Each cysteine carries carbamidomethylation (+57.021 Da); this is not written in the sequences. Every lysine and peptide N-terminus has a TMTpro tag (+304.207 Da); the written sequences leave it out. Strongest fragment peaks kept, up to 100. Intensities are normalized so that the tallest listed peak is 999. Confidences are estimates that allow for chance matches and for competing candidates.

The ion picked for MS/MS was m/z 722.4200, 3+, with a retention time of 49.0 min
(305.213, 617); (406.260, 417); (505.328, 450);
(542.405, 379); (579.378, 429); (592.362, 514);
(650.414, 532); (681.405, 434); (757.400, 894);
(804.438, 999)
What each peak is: {"y2 +QK": 579.378, "y3 +A": 650.414, "y9++": 681.405, "b1 +T": 406.260, "b2 +V": 505.328, "b3 +S": 592.362, "b5 +PD": 804.438, "tag ion": 305.213}
Ranked matches:
* TVSPDRLELEAAQK (90%)
Formula: C82[13C]14H163N21[15N]4O30
Theoretical neutral mass: 2164.2349 Da
Error: +1.5 ppm
Bonds covered: 6 of 13
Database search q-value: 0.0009
Source protein: Importin subunit beta-1 (KPNB1, Q14974)
Neutral mass: 2164.238 Da

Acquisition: Species: Homo sapiens. Sample conditions: run type: fraction series; extract: whole proteome (no phospho-enrichment); tmt channels: vehicle (DMSO) or ALK inhibitor (AL1), monoculture or coculture with fibroblasts, 4 replicates each; fraction: 12. Peptides were produced with trypsin as the protease. Acquisition instrument: Q Exactive.